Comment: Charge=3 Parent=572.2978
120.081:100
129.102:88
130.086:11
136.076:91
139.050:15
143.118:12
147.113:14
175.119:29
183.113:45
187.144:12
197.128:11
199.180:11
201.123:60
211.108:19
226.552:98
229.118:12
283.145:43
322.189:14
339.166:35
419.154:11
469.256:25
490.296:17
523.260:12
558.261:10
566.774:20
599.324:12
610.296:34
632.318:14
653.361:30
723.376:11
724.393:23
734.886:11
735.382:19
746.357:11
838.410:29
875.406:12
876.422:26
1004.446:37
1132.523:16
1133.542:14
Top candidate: EVQLIKEENYFFR
How sure: confident
Modifications: none
Elemental formula: C80H119N19O23
Error: -0.6 ppm
Explained intensity: 47%
Bonds covered: 9 of 12
From protein: Methionine--tRNA ligase (metG, A0ABX5QQR1)
Protein positions: 154-166
Organism: Fervidobacterium changbaicum
Order taken from the database: E1-V2, Q3-I5
Annotation:
F immonium 120.081
Y immonium 136.076
a2 201.123
y7 1004.446
b3-H2O 339.166
y1 175.119
y3 469.256
y8²⁺ 566.774
y11-NH3²⁺ 735.382
b2-H2O 211.108
y4 632.318
y2 322.189
y6 875.406
b2 229.118
y11-H2O²⁺ 734.886
y5 746.357
y8-NH3²⁺ 558.261

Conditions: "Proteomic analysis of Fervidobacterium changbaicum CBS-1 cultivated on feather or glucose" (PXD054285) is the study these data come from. The sample was prepared from Fervidobacterium changbaicum. Sample details: strain: CBS-1; genome: CP026721. The proteins were cleaved with trypsin. The spectra were recorded on Orbitrap Exploris 480.